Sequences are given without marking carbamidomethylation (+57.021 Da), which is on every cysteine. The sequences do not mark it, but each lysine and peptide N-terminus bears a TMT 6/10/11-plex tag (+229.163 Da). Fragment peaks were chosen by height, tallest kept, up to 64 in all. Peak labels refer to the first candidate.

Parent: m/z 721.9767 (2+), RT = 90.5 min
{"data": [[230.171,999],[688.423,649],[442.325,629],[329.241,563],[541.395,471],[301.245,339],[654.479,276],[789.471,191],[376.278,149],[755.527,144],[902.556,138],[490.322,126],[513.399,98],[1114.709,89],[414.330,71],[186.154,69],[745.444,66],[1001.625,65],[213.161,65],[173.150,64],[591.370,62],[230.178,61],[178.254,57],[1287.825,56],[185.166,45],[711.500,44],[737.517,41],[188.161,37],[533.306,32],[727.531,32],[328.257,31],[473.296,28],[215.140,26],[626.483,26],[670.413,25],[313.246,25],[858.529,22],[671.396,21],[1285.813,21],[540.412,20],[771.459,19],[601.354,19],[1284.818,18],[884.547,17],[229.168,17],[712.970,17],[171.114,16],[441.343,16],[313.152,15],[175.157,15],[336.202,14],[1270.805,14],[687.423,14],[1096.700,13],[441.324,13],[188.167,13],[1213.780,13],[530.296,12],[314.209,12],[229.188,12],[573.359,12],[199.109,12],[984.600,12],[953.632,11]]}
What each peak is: 376.28 -> y1 +K; 490.32 -> y2 +N; 591.37 -> y3 +T; 688.42 -> y4 +P; 789.47 -> y5 +T; 902.56 -> y6 +L; 1001.63 -> y7 +V; 1114.71 -> y8 +L; 329.24 -> b1 +V; 442.33 -> b2 +L; 541.40 -> b3 +V; 654.48 -> b4 +L; 755.53 -> b5 +T; 953.63 -> b7 +PT; 473.30 -> y2-NH3; 573.36 -> y3-H2O; 670.41 -> y4-H2O; 671.40 -> y4-NH3; 336.20 -> y4-NH3++; 771.46 -> y5-H2O; 884.55 -> y6-H2O; 984.60 -> y7-NH3; 1096.70 -> y8-H2O; 737.52 -> b5-H2O; 301.25 -> a1; 414.33 -> a2; 513.40 -> a3; 626.48 -> a4; 727.53 -> a5; 712.97 -> parent-H2O++; 171.11 -> int TP-CO; 185.17 -> int LV-CO; 199.11 -> int TP; 213.16 -> int LV; 215.14 -> int LT; 313.15 -> int PTN; 314.21 -> int VLT; 230.17 -> whole tag
Rank 1: VLVLTPTNK (99%)
Monoisotopic mass: 1441.9274 Da | Source protein: Superfamily I DNA/RNA helicase (Dhaf_0634, B8FV53) | Stretches of unproven order: none

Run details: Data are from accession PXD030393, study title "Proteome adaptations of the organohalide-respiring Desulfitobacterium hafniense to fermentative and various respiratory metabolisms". Sample source (organism): Desulfitobacterium hafniense DCB-2. Sample conditions: strain: DCB-2; material: cells; extract: OFF-Gel peptide fraction; fraction: 12. The peptides result from digestion with trypsin. Tandem mass spectra were obtained on Orbitrap Fusion Lumos by means of HCD fragmentation.